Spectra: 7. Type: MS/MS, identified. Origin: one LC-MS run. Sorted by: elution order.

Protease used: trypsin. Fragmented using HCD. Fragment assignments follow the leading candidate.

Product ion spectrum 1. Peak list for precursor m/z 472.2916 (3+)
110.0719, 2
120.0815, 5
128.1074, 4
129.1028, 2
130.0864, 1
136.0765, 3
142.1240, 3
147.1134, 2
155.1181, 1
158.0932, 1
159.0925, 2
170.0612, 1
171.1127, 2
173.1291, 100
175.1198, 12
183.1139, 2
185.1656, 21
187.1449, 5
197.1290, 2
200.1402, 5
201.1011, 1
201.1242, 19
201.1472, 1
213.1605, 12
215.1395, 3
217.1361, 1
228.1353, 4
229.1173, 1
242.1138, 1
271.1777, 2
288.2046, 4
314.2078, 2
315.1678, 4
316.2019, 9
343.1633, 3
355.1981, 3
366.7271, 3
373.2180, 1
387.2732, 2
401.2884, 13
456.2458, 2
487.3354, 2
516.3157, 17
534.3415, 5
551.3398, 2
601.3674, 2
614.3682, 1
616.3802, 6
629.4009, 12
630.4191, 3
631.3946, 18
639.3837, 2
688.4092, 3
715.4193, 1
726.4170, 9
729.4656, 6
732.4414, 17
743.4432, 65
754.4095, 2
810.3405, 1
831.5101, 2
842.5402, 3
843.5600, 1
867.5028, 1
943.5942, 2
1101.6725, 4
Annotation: 147.1134 (y1 +K); 487.3354 (y4 +ALR); 616.3802 (y5 +E); 729.4656 (y6 +L); 842.5402 (y7 +I); 943.5942 (y8 +T); 1101.6725 (y10 +GT); 551.3398 (y10++); 215.1395 (b2 +IT); 314.2078 (b3 +V); 129.1028 (y1-H2O); 130.0864 (y1-NH3); 200.1402 (y3-NH3++); 197.1290 (b2-H2O); 187.1449 (a2)
Proposed peptides: {"ITVGTTILEALRK": 0.90}
Chemical formula: C63H115N17O19
Matched intensity: 10%

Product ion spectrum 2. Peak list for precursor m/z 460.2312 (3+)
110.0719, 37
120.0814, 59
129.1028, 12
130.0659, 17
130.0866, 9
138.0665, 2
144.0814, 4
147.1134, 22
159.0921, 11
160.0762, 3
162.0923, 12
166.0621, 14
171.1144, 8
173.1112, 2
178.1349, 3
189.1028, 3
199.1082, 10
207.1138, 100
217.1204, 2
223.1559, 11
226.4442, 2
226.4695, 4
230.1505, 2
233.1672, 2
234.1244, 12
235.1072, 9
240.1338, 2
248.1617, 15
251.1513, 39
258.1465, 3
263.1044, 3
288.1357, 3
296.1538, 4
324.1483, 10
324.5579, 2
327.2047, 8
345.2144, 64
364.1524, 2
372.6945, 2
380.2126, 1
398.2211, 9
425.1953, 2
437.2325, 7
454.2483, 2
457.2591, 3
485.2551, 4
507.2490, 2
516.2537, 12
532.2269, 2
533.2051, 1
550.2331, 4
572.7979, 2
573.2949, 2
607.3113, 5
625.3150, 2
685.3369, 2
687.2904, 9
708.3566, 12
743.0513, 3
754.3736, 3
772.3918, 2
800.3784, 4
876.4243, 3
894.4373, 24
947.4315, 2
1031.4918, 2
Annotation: 147.1134 (y1 +K); 248.1617 (y2 +T); 345.2144 (y3 +P); 173.1112 (y3++); 607.3113 (y5 +FD); 708.3566 (y6 +T); 894.4373 (y7 +W); 1031.4918 (y8 +H); 516.2537 (y8++); 572.7979 (y9++ +L); 235.1072 (b2 +SF); 485.2551 (b4 +LH); 772.3918 (b6 +WT); 129.1028 (y1-H2O); 130.0866 (y1-NH3); 230.1505 (y2-H2O); 327.2047 (y3-H2O); 876.4243 (y7-H2O); 507.2490 (y8-H2O++); 234.1244 (b4-H2O++); 754.3736 (b6-H2O); 207.1138 (a2); 457.2591 (a4); 171.1144 (internal PT-CO); 199.1082 (internal PT); 223.1559 (internal LH-CO); 251.1513 (internal LH); 263.1044 (internal FD); 288.1357 (internal WT); 296.1538 (internal HW-CO); 324.1483 (internal HW); 364.1524 (internal TFD); 398.2211 (internal FLH); 425.1953 (internal HWT); 437.2325 (internal LHW); 550.2331 (internal WTFD); 110.0719 (imm H); 120.0814 (imm F); 159.0921 (imm W); 573.2949 (y9++ iso1)
Proposed peptides: {"SFLHWTFDPTK": 0.99}
Chemical formula: C67H91N15O17
Matched intensity: 84%

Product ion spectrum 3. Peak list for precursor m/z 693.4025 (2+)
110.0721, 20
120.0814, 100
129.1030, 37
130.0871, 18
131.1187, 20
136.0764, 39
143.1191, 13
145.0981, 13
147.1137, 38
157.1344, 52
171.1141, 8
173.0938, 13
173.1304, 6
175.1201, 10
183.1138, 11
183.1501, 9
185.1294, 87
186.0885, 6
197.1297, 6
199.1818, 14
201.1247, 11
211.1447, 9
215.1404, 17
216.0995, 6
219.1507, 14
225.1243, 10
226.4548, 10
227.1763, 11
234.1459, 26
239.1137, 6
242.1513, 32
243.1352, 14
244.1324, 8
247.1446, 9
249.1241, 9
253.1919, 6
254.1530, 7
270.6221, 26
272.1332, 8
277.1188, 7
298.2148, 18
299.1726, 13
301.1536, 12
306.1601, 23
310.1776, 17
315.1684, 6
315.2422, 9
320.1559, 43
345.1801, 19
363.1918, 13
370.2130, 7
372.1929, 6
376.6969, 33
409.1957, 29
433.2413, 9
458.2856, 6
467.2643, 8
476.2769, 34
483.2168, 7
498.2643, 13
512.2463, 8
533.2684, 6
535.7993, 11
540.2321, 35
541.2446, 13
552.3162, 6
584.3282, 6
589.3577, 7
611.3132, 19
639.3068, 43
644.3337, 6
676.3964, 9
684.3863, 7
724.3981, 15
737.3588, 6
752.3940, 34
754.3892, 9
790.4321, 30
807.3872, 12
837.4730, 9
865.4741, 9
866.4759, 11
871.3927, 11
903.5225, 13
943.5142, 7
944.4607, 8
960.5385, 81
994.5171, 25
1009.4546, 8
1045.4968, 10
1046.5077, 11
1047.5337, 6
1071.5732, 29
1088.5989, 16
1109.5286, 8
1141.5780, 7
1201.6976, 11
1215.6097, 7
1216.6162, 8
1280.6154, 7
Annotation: 147.1137 (y1 +K); 234.1459 (y2 +S); 363.1918 (y3 +E); 476.2769 (y4 +L); 589.3577 (y5 +I); 676.3964 (y6 +S); 790.4321 (y7 +N); 903.5225 (y8 +L); 960.5385 (y9 +G); 1088.5989 (y10 +Q); 1201.6976 (y11 +L); 185.1294 (b2 +LA); 298.2148 (b3 +L); 129.1030 (y1-H2O); 130.0871 (y1-NH3); 345.1801 (y3-H2O); 943.5142 (y9-NH3); 1071.5732 (y10-NH3); 535.7993 (y10-H2O++); 157.1344 (a2); 299.1726 (internal LQG); 315.1684 (internal LNS); 370.2130 (internal ALQG); 372.1929 (internal GLNS)
Proposed peptides: {"LALQGLNSILESK": 0.99}
Chemical formula: C61H108N16O20
Matched intensity: 35%

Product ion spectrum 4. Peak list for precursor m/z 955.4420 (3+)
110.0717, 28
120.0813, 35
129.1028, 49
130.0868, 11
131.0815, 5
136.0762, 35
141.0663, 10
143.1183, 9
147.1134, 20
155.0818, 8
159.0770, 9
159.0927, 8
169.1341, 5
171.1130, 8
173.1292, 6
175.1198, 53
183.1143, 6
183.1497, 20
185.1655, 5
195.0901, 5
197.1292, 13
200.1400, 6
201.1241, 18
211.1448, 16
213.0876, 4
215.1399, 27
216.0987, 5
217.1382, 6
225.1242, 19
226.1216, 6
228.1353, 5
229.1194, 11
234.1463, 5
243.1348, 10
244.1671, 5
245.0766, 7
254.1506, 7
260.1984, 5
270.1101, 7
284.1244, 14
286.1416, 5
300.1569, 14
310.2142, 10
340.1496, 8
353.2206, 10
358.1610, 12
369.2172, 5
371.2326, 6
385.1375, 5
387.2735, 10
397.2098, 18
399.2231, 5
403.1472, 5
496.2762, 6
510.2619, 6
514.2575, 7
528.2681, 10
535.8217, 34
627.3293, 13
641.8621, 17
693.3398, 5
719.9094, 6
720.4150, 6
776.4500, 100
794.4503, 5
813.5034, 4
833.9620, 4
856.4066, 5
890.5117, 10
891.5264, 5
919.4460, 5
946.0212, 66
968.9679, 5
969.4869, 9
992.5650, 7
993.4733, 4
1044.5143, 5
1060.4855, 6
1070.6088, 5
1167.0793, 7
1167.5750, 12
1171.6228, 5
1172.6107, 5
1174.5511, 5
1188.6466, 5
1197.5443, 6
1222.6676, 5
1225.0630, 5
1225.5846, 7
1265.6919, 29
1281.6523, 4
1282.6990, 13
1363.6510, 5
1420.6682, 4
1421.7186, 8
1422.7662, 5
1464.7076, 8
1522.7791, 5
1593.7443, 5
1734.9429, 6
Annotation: 147.1134 (y1 +K); 234.1463 (y2 +S); 397.2098 (y3 +Y); 1060.4855 (y9); 1197.5443 (y10 +H); 1464.7076 (y13 +GPI); 1593.7443 (y14 +E); 919.4460 (y16++ +MI); 968.9679 (y17++ +V); 1167.0793 (y21++); 159.0770 (b2 +GT); 403.1472 (b4 +ED); 129.1028 (y1-H2O); 130.0868 (y1-NH3); 141.0663 (b2-H2O); 270.1101 (b3-H2O); 385.1375 (b4-H2O); 131.0815 (a2); 110.0717 (imm H); 136.0762 (imm Y); 1167.5750 (y21++ iso1)
Proposed peptides: {"GTEDEPGEIVMIEGPIHSSNMMLYSK": 0.90}
Chemical formula: C122H194N30O43S3
Matched intensity: 23%

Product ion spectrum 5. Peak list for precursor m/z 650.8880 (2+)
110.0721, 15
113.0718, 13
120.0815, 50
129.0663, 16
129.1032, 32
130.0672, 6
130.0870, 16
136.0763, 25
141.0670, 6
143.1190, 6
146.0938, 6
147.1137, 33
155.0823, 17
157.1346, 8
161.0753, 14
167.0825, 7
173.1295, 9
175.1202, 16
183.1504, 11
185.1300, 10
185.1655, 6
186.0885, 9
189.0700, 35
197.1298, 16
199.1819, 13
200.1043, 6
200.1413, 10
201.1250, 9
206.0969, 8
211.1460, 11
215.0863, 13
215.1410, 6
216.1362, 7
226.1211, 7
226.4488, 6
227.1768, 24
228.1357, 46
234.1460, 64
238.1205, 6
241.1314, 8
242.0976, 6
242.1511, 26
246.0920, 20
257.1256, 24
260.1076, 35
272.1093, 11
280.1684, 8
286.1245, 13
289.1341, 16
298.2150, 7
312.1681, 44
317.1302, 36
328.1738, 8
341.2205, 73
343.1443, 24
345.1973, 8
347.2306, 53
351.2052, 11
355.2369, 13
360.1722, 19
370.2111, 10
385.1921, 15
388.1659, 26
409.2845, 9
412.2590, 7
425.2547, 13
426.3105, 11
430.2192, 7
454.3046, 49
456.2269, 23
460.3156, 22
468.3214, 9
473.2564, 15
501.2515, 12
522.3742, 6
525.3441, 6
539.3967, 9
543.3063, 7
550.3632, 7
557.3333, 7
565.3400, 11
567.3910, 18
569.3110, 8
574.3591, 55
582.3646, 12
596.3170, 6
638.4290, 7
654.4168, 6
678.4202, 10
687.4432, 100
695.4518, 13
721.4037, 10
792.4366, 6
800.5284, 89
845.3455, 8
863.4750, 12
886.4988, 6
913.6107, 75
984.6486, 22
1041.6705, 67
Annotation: 147.1137 (y1 +K); 234.1460 (y2 +S); 347.2306 (y3 +L); 460.3156 (y4 +I); 574.3591 (y5 +N); 687.4432 (y6 +L); 800.5284 (y7 +L); 913.6107 (y8 +L); 984.6486 (y9 +A); 1041.6705 (y10 +G); 129.0663 (b2 +AG); 260.1076 (b3 +M); 317.1302 (b4 +G); 388.1659 (b5 +A); 501.2515 (b6 +L); 129.1032 (y1-H2O); 130.0870 (y1-NH3); 216.1362 (y2-H2O); 557.3333 (y5-NH3); 242.0976 (b3-H2O); 289.1341 (a4); 360.1722 (a5); 473.2564 (a6); 242.1511 (internal GAL); 246.0920 (internal GMG); 298.2150 (internal ALL); 341.2205 (internal LLN); 355.2369 (internal GALL); 454.3046 (internal LLLN)
Proposed peptides: {"AGMGALLLNILSK": 0.99}
Chemical formula: C58H105N15O16S
Matched intensity: 53%

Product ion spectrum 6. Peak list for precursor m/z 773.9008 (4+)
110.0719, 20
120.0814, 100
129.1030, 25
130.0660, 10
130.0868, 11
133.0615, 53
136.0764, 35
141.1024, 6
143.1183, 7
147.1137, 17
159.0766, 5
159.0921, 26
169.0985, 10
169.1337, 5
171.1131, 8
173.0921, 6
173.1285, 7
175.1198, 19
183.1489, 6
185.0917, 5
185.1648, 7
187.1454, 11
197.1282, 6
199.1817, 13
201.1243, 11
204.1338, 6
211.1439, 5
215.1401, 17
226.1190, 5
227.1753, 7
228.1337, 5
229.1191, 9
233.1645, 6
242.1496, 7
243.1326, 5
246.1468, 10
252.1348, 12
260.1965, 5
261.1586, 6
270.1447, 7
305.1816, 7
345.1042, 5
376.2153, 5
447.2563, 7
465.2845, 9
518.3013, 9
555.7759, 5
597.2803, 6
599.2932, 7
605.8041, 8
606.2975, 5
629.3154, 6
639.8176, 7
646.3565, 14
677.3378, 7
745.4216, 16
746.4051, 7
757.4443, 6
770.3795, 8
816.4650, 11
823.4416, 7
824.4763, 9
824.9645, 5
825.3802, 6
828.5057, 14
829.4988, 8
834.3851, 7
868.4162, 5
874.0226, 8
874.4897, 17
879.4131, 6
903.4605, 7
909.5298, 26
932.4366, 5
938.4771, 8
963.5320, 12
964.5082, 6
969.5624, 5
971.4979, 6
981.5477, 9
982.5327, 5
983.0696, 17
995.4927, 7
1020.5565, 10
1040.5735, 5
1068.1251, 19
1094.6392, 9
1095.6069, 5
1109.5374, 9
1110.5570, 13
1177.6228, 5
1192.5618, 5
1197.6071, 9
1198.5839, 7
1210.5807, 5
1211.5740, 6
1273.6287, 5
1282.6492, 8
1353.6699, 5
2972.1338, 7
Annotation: 175.1198 (y1 +R); 1110.5570 (y9); 555.7759 (y9++); 1197.6071 (y10 +S); 599.2932 (y10++); 1353.6699 (y12 +GV); 677.3378 (y12++); 770.3795 (y13++ +W); 879.4131 (y15++ +SM); 243.1326 (b2 +EL); 981.5477 (b9); 1094.6392 (b10 +I); 995.4927 (y8-H2O); 639.8176 (y11-H2O++); 963.5320 (b9-H2O); 964.5082 (b9-NH3); 215.1401 (a2); 110.0719 (imm H); 159.0921 (imm W)
Proposed peptides: {"ELERPLVGSILQSMWGVSPTHMVWSPR": 0.90}
Chemical formula: C139H218N38O38S2
Matched intensity: 19%

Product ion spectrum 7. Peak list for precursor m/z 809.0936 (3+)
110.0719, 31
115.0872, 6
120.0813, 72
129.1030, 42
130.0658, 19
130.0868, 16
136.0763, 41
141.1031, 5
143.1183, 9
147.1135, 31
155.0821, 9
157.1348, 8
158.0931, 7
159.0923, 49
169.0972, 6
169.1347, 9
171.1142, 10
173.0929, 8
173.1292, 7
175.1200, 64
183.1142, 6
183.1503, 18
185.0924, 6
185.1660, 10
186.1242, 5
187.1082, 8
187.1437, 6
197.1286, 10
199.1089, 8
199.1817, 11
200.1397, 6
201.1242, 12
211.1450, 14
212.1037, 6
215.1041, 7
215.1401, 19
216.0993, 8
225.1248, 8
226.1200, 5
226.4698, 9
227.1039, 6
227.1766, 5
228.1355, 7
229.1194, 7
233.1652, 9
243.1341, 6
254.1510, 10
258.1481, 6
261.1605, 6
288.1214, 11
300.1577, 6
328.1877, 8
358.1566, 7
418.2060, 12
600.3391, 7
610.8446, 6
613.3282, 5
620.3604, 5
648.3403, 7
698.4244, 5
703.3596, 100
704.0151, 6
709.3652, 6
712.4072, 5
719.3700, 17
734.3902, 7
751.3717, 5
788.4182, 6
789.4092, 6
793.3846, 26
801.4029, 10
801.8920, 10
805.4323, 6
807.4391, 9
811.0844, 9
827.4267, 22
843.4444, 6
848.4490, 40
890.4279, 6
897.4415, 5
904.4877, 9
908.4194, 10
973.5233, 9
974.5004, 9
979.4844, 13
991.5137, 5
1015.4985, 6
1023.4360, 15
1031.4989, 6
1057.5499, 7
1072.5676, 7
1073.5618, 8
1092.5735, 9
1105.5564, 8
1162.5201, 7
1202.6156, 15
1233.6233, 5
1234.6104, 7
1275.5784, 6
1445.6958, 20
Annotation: 175.1200 (y1 +R); 848.4490 (y8); 979.4844 (y9 +M); 1092.5735 (y10 +L); 620.3604 (b6); 734.3902 (b7 +N); 805.4323 (b8 +A); 904.4877 (b9 +V); 991.5137 (b10 +S); 1234.6104 (b12 +WG); 789.4092 (b15++ +VLM); 158.0931 (y1-NH3); 709.3652 (y13-NH3++); 788.4182 (b8-NH3); 973.5233 (b10-H2O); 974.5004 (b10-NH3); 186.1242 (a2); 228.1355 (internal GAV); 110.0719 (imm H); 120.0813 (imm F); 159.0923 (imm W)
Proposed peptides: {"NVHGVLNAVSWGVLMPMGAVFAR": 0.90}
Chemical formula: C110H173N31O27S2
Matched intensity: 30%